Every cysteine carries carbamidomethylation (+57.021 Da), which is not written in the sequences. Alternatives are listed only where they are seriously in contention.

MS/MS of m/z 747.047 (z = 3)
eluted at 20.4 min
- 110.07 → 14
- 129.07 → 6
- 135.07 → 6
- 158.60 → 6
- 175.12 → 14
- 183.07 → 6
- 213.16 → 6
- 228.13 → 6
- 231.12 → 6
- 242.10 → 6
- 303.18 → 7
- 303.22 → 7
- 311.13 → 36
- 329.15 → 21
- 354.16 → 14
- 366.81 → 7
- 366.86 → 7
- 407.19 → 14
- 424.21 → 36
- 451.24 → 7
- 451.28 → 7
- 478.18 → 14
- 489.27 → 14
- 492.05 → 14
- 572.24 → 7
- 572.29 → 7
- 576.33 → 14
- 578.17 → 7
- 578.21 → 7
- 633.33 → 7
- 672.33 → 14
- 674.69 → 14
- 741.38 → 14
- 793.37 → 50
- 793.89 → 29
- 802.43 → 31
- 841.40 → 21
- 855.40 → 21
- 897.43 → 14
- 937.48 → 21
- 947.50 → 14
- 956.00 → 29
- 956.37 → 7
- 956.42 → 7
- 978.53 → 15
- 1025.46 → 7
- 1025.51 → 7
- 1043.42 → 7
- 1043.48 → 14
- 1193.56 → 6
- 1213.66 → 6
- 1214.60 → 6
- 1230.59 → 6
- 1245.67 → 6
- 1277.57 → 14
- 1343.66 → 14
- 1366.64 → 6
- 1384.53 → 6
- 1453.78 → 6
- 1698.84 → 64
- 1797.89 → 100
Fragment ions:
mz,ion
175.12,y1 +R
576.33,y4 +SWK
802.43,y6 +PE
1343.66,y10
672.33,y10++
793.37,y12++ +NQ
1698.84,y13 +L
1797.89,y14 +V
956.00,y15++ +L
329.15,b3 +EAQ
841.40,y13-NH3++
311.13,b3-H2O
424.21,b4-H2O
741.38,p-NH3+++
110.07,immonium H
Proposed peptides:
* EAQLVLNQFQEHPESWKR (90%)
Modified residues: none
Molecular formula: C100H151N29O30
Bonds covered: 8 of 17
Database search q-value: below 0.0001
Precursor neutral mass: 2238.119 Da

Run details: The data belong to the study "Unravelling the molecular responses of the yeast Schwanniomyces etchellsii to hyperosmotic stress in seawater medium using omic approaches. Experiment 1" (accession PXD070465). Recorded for this sample: organism: Schwanniomyces etchellsii; strain: CECT 11406; material: yeast cells. Proteolytic enzyme: trypsin. Analysis was carried out on TripleTOF 6600+.